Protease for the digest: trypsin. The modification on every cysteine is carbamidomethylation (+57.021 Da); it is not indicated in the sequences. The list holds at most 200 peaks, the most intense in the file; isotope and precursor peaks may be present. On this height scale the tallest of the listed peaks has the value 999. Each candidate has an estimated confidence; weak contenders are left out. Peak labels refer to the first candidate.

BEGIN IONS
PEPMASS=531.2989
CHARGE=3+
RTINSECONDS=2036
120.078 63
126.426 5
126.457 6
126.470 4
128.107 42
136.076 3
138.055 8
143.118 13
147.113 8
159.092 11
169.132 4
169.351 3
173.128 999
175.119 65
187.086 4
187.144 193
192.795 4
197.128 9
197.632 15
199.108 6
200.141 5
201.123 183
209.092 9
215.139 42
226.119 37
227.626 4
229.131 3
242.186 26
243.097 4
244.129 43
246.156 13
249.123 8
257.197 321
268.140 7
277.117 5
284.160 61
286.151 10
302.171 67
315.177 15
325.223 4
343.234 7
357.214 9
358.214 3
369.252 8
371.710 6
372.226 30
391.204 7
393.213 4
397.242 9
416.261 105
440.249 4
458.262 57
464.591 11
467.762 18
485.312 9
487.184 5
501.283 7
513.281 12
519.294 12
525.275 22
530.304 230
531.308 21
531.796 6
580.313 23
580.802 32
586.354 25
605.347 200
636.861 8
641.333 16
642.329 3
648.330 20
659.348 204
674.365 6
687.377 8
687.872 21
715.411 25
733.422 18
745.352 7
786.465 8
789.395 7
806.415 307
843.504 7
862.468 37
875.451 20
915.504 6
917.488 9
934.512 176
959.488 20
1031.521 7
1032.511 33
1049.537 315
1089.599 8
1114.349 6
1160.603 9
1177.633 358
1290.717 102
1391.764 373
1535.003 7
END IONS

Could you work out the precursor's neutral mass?
1590.875 Da; that is (m/z − 1.00728) times 3.

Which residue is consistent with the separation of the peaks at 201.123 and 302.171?
Taking the difference yields 101.048, in agreement with threonine (T), residue mass 101.048.

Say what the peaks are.
175.12 = y(1) +R | 246.16 = y(2) +A | 416.26 = y(4) +LG | 659.35 = y(6) +EN | 806.42 = y(7) +F | 934.51 = y(8) +K | 467.76 = y(8)++ | 1049.54 = y(9) +D | 525.28 = y(9)++ | 1177.63 = y(10) +K | 1290.72 = y(11) +L | 1391.76 = y(12) +T | 464.59 = y(12)+++ | 201.12 = b(2) +SI | 302.17 = b(3) +T | 786.47 = b(7) | 229.13 = y(2)-NH3 | 286.15 = y(3)-NH3 | 513.28 = y(5)-NH3 | 641.33 = y(6)-H2O | 789.40 = y(7)-NH3 | 917.49 = y(8)-NH3 | 1031.52 = y(9)-H2O | 1032.51 = y(9)-NH3 | 1160.60 = y(10)-NH3 | 580.80 = y(10)-NH3++ | 636.86 = y(11)-H2O++ | 687.38 = y(12)-H2O++ | 687.87 = y(12)-NH3++ | 284.16 = b(3)-H2O | 397.24 = b(4)-H2O | 173.13 = a(2) | 187.14 = IT-CO internal | 197.13 = IT-H2O internal | 215.14 = IT internal | 242.19 = LK internal | 244.13 = KD internal | 249.12 = FE-CO internal | 277.12 = FE internal | 325.22 = TLK-H2O internal | 343.23 = TLK internal | 357.21 = LKD internal | 372.23 = KDK internal | 458.26 = TLKD internal | 519.29 = KDKF internal | 120.08 = immonium F | 358.21 = LKD internal isotope

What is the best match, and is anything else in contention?
SITLKDKFENLGAR (99%)